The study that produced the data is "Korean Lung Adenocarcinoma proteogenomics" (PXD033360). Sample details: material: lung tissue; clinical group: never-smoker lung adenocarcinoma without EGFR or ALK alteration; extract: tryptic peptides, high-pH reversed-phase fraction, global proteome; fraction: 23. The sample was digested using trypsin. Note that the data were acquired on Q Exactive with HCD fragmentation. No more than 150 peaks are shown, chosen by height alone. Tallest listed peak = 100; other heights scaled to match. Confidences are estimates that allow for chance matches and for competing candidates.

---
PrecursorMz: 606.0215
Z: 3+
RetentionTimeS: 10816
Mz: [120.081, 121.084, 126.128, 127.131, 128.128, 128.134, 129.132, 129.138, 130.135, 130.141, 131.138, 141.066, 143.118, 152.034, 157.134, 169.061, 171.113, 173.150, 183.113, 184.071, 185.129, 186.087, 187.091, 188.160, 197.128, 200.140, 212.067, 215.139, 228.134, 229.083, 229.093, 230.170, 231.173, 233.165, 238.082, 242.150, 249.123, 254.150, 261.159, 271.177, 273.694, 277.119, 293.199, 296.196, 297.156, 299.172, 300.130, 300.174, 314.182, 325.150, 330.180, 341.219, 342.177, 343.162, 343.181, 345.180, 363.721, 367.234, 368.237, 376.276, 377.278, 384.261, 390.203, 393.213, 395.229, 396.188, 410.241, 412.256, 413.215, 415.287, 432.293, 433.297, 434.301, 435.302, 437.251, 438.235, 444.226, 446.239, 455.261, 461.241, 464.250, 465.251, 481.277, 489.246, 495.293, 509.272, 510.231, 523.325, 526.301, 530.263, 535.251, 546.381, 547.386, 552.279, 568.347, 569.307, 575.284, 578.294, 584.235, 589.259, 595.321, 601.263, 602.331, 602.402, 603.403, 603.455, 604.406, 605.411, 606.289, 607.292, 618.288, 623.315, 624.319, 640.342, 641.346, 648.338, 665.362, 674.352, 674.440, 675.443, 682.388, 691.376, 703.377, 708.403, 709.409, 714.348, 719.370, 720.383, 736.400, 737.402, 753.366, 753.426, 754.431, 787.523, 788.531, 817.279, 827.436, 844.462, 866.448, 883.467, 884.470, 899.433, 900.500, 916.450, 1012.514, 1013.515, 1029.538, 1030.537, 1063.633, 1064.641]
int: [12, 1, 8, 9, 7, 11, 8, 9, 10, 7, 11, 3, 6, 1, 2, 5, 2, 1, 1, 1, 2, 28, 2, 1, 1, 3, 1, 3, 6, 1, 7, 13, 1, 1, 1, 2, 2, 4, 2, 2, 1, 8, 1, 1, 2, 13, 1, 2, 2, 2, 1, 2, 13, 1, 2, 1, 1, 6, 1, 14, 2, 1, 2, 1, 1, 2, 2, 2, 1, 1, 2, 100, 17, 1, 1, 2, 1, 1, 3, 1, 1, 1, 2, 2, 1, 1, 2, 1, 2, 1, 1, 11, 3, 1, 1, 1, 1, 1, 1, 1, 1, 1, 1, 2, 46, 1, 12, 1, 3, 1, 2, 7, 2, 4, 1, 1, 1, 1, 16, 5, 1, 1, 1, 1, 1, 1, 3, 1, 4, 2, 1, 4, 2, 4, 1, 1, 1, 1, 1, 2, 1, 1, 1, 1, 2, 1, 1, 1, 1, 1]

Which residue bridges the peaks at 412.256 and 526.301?
Subtraction gives 114.045, which matches the residue mass of asparagine (N) (114.043).

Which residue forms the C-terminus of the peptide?
K = lysine.

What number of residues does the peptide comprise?
The peptide has 15 residues.

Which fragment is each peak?
- y1 +K[TMT6plex], 376.276
- y2 +G, 433.297
- y3 +L, 546.381
- y3(2+), 273.694
- y4 +G, 603.403
- y5 +A, 674.440
- y6 +L, 787.523
- y8 +FE, 1063.633
- b2 +AN, 186.087
- b3 +L, 299.172
- b4 +I, 412.256
- b5 +N, 526.301
- b6 +N, 640.342
- b7 +I, 753.426
- b8 +F, 900.500
- b9 +E, 1029.538
- y2-18, 415.287
- b2-17, 169.061
- b4-17, 395.229
- b5-17, 509.272
- b6-17, 623.315
- b7-17, 736.400
- b8-17, 883.467
- b9-17, 1012.514
- a3, 271.177
- a4, 384.261
- int GL-28, 143.118
- int LA-28, 157.134
- int GL, 171.113
- int LA, 185.129
- int NL-28, 200.140
- int NL, 228.134
- int NN, 229.093
- int IF-28, 233.165
- int LAG, 242.150
- int FE-28, 249.123
- int IF, 261.159
- int FE, 277.119
- int NLI, 341.219
- int INN, 342.177
- int IFE, 390.203
- int NLIN, 455.261
- int FELA, 461.241
- int NNIF, 489.246
- imm. F, 120.081
- whole tag, 230.170
- reporter, 126.128
- reporter, 127.131
- reporter, 128.128
- reporter, 128.134
- reporter, 129.132
- reporter, 129.138
- reporter, 130.135
- reporter, 130.141
- reporter, 131.138
- imm. F 13C, 121.084
- b2 13C, 187.091
- whole tag 13C, 231.173
- b3 13C, 300.174
- int INN 13C, 343.181
- y1 13C, 377.278
- y2 13C, 434.301
- y2 13C2, 435.302
- y3 13C, 547.386
- y4 13C, 604.406
- y4 13C2, 605.411
- b6-17 13C, 624.319
- b6 13C, 641.346
- y5 13C, 675.443
- b7-17 13C, 737.402
- b7 13C, 754.431
- y6 13C, 788.531
- b8-17 13C, 884.470
- b9-17 13C, 1013.515
- b9 13C, 1030.537
- y8 13C, 1064.641

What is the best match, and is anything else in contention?
1) ANLINNIFELAGLGK[TMT6plex] [99%]

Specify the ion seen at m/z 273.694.
m/z 273.694 corresponds to y3(2+), i.e. the last 3 residues (LGK), charge 2+.